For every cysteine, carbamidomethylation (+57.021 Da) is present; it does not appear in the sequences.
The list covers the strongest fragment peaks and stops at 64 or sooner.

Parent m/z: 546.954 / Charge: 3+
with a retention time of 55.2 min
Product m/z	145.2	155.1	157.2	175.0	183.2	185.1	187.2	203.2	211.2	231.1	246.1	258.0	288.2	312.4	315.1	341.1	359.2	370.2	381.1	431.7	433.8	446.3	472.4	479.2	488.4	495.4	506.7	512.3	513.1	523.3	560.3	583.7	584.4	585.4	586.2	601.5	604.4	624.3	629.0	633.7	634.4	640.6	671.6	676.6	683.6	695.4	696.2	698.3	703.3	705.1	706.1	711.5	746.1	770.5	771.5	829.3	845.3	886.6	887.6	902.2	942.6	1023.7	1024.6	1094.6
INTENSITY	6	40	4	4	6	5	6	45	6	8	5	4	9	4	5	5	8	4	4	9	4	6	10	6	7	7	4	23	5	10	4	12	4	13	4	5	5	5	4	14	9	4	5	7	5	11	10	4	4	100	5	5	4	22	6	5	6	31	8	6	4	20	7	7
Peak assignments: y1-18 (157.2), a2 (203.2), b2 (231.1), b3 (288.2), y3 (359.2), y4 (472.4), y9^2 (512.3), y11^2 (583.7), b12^2 (584.4), y5 (585.4), y5+i (586.2), y13^2 (676.6), y14-18^2 (696.2), y14^2 (705.1), y15^2 (770.5), y8 (886.6), y8+i (887.6), y9 (1023.7), y9+i (1024.6), y10 (1094.6)
Match: VMGGEAAHGMLILSPR
Certainty: 0.99
Modified residues: none | Monoisotopic mass: 1637.8382 Da | Explained intensity: 56% | Observed mass: 1637.840 Da | Residues whose order the peaks leave open: G4-E5, G9-L11, S14-R16

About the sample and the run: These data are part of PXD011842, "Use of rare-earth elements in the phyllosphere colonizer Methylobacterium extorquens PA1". The sample was sourced from Methylorubrum extorquens PA1. The proteins had been digested by trypsin. For these measurements the instrument was Orbitrap Fusion and fragmentation was done by HCD. Fragments were measured at unit resolution, so match them within 0.5 m/z.